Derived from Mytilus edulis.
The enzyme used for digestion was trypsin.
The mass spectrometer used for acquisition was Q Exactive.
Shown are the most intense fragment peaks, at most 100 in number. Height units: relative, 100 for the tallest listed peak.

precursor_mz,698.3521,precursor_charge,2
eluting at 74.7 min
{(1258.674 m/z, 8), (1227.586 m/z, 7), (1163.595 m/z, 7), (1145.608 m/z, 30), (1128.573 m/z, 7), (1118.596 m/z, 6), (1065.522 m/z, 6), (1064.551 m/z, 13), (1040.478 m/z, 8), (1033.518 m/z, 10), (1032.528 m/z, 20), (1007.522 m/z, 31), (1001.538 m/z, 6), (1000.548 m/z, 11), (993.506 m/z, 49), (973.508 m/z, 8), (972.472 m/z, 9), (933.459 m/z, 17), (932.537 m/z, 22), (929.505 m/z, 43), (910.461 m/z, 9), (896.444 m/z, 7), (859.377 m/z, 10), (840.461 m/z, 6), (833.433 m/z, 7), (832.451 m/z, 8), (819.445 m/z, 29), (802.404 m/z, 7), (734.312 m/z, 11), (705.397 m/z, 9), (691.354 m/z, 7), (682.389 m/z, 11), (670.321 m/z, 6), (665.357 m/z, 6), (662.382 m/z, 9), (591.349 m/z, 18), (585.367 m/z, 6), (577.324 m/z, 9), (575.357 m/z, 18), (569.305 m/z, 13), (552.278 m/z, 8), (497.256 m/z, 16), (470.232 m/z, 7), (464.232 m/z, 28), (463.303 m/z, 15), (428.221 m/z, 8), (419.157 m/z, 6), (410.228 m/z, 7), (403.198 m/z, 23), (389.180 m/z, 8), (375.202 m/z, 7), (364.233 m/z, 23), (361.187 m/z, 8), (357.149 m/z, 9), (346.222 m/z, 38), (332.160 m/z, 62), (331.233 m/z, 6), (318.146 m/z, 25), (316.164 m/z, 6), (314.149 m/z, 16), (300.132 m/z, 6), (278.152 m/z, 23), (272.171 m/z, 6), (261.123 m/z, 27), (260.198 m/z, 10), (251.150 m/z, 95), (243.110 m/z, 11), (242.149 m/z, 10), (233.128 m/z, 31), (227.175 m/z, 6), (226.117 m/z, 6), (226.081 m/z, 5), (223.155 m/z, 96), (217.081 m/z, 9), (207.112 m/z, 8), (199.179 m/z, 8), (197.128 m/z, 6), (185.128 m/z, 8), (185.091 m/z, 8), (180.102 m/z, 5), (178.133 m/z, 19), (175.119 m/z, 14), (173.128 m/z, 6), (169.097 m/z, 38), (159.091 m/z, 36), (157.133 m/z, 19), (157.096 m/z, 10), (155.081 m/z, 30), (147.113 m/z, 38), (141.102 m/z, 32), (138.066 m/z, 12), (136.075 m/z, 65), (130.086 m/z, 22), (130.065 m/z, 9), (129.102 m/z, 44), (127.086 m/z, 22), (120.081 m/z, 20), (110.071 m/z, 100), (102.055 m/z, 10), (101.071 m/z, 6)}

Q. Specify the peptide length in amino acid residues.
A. It contains 13 residues.

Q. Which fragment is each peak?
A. y1 +K (147.113), y2 +I (260.198), y3 +A (331.233), y5 +PY (591.349), y8 +SMT (910.461), y9 +P (1007.522), b2 +GP (155.081), b3 +Y (318.146), b4 +A (389.180), y1-H2O (129.102), y1-NH3 (130.086), b3-H2O (300.132), a2 (127.086), a4 (361.187), imm Y (136.075)

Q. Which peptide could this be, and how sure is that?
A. GPYAPSMTPYAIK (0.99)
Probable co-eluting peptide: HLIVNQNIWMK, charge 2, m/z 698.38; its peaks: b2 (251.150), y2 (278.152), b3 (364.233), b4 (463.303), y3 (464.232), y5 (691.354), b7 (819.445), y7 (933.459), y8 (1032.528), y9 (1145.608)